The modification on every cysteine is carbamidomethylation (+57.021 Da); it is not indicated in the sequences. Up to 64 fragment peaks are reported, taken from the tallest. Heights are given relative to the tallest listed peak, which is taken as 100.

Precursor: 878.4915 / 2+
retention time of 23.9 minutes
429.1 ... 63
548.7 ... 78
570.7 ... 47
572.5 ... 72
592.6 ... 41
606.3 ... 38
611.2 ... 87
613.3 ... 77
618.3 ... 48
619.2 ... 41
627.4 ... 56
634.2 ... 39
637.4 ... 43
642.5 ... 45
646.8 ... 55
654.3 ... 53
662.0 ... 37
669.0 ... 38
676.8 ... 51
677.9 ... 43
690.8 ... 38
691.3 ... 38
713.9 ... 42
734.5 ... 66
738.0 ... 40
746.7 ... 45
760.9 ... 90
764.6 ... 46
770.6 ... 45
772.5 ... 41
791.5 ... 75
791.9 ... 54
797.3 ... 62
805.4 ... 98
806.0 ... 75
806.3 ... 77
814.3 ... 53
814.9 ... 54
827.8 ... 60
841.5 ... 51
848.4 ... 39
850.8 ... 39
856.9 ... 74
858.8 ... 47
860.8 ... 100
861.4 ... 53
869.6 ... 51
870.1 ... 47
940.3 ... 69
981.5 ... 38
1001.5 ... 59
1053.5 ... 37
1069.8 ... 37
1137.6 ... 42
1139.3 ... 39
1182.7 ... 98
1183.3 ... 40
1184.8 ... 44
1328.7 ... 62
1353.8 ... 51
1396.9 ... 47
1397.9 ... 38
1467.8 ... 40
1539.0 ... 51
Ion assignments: y10 at 1001.5 | b4 at 429.1 | b6 at 654.3 | b14 at 1467.8 | precursor-18(2+) at 869.6
Likeliest peptide: TGRNPQTGKEITIAAAK (0.99)
Mods: none | Elemental formula: C74H130N24O25 | Explained intensity: 8% | Backbone bonds with an ion: 4 of 16 | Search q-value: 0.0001 | Protein: DNA-binding protein HU-beta (hupB, P0ACF6) | Location: 59-75 | Measured neutral mass: 1754.968 Da | Order not fixed by the main ion series: T1-N4, P5-Q6, G8-A14, A15-K17

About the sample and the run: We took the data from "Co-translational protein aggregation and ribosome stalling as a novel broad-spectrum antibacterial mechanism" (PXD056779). The sample originates from Escherichia coli. The sample: material: cells. Digestion of the proteins employed trypsin. Spectrometer: LTQ Orbitrap Elite. Low-resolution MS/MS; allow 0.5 m/z on fragment masses.